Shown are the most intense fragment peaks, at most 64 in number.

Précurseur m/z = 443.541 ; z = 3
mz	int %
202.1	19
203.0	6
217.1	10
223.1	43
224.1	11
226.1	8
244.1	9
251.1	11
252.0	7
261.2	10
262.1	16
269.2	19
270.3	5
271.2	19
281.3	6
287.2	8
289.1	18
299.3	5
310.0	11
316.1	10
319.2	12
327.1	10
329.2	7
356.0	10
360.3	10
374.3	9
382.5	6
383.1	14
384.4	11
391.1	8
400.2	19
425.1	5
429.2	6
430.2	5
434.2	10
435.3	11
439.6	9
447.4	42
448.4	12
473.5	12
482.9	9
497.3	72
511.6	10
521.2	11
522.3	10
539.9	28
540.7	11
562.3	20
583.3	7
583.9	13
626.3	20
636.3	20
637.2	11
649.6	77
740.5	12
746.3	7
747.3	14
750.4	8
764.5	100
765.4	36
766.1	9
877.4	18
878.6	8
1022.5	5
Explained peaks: a2 223.1 | b2 251.1 | y3 360.3 | y7^2 383.1 | b8^2 384.4 | b5-H2O 434.2 | y8^2 439.6 | y4 447.4 | y4 iso1 448.4 | y9^2 482.9 | y10^2 511.6 | y11^2 539.9 | y5 562.3 | y6 649.6 | y7 764.5 | y7 iso1 765.4 | y8 877.4
Suggested sequence: YSGGSIDSDSGRK, very strong
Modifications: none | Theoretical neutral mass: 1327.6004 Da | Bond coverage: 9 of 12

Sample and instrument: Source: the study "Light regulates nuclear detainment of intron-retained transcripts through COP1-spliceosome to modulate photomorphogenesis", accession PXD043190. Taxonomy: Arabidopsis thaliana. Sample details: genotype: DCS6 overexpression (YFP tag); treatment: immunoprecipitation bait DCS6 (YFP tag). Proteins were proteolysed with trypsin. Mass spectrometer Orbitrap Fusion, fragmentation HCD. Fragment masses are of low resolution, good to about 0.5 m/z.